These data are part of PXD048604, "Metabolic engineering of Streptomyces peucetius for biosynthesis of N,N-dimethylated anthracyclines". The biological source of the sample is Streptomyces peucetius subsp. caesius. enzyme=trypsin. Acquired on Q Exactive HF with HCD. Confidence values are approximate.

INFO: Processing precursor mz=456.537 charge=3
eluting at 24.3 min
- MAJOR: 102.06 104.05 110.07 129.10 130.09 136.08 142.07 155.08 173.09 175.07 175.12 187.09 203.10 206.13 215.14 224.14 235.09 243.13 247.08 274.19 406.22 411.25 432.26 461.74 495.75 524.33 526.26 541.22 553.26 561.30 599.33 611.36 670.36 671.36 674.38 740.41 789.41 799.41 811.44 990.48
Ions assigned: 432.26 y3 +REK, 561.30 y4 +E, 674.38 y5 +L, 789.41 y6 +D, 990.48 y8 +SN, 495.75 y8^2+, 553.26 y9^2+ +D, 129.10 y1-18, 130.09 y1-17, 235.09 a2, 102.06 imm(E), 104.05 imm(M)
Putative peptide: MMDSNDLEREK
P(correct): 0.99
Calculated monoisotopic mass: 1366.5857 Da | Matched intensity: 31% | Backbone bonds with an ion: 6 of 10 | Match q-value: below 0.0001 | Taxon: Streptomyces peucetius | Measured neutral mass: 1366.589 Da
Probable second peptide in the scan: QATEEAESLHVR, charge 3, m/z 457.23; its peaks: 175.12 y1, 274.19 y2, 411.25 y3, 524.33 y4, 611.36 y5, 740.41 y6, 811.44 y7